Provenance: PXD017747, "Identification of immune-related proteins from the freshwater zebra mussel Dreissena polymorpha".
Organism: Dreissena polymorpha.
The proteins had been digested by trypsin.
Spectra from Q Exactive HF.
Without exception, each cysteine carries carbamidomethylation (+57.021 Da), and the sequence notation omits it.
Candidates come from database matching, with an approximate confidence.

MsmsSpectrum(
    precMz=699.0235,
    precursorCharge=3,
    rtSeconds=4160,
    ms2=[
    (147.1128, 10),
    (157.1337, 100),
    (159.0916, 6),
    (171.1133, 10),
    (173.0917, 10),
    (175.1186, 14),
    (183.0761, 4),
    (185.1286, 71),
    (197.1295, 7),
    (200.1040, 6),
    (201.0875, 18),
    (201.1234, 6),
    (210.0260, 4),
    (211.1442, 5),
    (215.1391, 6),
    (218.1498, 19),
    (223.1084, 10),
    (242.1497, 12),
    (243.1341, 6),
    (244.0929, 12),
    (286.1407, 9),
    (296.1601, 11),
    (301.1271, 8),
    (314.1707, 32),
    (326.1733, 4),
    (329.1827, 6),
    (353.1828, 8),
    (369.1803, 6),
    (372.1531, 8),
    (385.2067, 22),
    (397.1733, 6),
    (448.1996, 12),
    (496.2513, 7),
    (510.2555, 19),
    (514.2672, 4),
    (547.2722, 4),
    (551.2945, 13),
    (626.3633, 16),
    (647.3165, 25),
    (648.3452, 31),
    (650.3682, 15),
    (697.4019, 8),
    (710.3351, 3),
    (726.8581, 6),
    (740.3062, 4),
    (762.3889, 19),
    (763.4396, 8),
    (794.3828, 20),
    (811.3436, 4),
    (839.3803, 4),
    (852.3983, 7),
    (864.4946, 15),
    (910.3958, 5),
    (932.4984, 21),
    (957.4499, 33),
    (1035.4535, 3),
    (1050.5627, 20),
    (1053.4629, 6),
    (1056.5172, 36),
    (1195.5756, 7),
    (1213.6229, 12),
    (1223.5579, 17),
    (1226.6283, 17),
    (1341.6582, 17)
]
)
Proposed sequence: ALEALGAQDGIVYFHYEAK
Match confidence: 99%
Modified residues: none
Elemental formula: C97H143N23O29
Calculated monoisotopic mass: 2094.0422 Da
Matched intensity: 63%
Organism: Dreissena polymorpha
Neutral mass: 2094.049 Da
Order not shown by the fragments: A1-L2, L5-Q8, G10-I11, Y16-E17
Interpreted peaks:
147.11  y1
218.15  y2
510.26  y4
647.32  y5
794.38  y6
957.45  y7
1056.52  y8
1226.63  y10
1341.66  y11
185.13  b2
314.17  b3
385.21  b4
201.12  y2-17
329.18  y3-18
296.16  b3-18
157.13  a2
171.11  internal LG
173.09  internal EA-28
183.08  internal EA-18
200.10  internal AQ
201.09  internal EA
215.14  internal LE-28
242.15  internal ALG
243.13  internal LE
244.09  internal QD
286.14  internal DGI
301.13  internal HY
372.15  internal GAQD
448.20  internal YFH